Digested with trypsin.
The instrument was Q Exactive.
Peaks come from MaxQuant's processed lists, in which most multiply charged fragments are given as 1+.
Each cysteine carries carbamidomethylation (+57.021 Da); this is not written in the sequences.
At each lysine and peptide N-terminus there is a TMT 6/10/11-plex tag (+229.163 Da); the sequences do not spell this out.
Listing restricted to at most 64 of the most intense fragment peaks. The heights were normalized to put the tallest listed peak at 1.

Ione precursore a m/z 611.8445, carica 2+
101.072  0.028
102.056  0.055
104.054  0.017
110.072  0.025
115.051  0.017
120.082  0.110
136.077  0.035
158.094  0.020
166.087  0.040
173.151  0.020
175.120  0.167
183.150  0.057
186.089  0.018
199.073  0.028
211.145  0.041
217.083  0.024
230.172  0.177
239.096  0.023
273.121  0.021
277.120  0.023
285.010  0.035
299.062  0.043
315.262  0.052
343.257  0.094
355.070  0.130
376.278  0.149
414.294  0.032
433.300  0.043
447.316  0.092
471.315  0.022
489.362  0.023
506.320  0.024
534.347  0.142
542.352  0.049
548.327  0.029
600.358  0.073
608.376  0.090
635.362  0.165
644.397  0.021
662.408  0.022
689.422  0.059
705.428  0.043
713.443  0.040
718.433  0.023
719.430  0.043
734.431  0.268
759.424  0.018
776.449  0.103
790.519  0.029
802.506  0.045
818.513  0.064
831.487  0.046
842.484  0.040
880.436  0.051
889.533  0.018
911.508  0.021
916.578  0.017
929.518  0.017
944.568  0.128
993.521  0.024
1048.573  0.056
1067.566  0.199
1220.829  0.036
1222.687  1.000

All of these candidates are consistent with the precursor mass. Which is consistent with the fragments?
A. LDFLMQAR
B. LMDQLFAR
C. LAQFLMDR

It's C: LAQFLMDR. Looking at matched b and y ions, we get 5 for A, 4 for B and 8 for C.

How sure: confident, 98%
Assigned peaks: 101.07 [Imm-Q]; 104.05 [Imm-M]; 120.08 [Imm-F]; 158.09 [y1-NH3]; 175.12 [y1]; 230.17 [tag ion]; 273.12 [y2-NH3]; 315.26 [a1]; 343.26 [b1]; 414.29 [b2]; 542.35 [b3]; 689.42 [b4]; 802.51 [b5]; 880.44 [y7]; 1048.57 [b7]; 1222.69 [prec]